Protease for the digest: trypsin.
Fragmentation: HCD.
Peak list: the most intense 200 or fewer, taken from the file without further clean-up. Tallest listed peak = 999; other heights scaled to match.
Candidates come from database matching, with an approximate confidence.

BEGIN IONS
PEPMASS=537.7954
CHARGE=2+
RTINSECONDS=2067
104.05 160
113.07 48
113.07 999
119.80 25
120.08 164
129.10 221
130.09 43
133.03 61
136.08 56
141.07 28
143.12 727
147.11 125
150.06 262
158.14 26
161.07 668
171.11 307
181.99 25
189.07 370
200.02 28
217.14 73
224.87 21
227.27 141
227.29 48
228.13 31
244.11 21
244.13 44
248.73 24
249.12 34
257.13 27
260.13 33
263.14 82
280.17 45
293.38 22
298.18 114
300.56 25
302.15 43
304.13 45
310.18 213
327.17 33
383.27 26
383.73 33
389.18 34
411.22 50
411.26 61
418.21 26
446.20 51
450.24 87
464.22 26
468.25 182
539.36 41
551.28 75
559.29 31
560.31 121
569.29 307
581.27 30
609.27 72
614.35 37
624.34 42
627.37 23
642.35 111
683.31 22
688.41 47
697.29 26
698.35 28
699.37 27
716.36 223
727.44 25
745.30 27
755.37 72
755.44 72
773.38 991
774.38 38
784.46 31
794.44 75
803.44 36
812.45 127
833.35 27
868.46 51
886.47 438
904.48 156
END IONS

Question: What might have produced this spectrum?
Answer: AVTDKPSLLM
Conf.: 0.99

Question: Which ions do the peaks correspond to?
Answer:
a_2 143.12
y_8-H2O 886.47
b_2 171.11
y_1 150.06
imm(M) 104.05
y_8 904.48
b_8 812.45
y_5 560.31
internal PSL 298.18
y_2 263.14
b_8-H2O 794.44
internal PSLL 411.26
y_6 688.41
internal PSL-H2O 280.17
y_7 803.44
a_8 784.46
b_7 699.37

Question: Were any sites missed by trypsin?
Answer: No missed cleavages.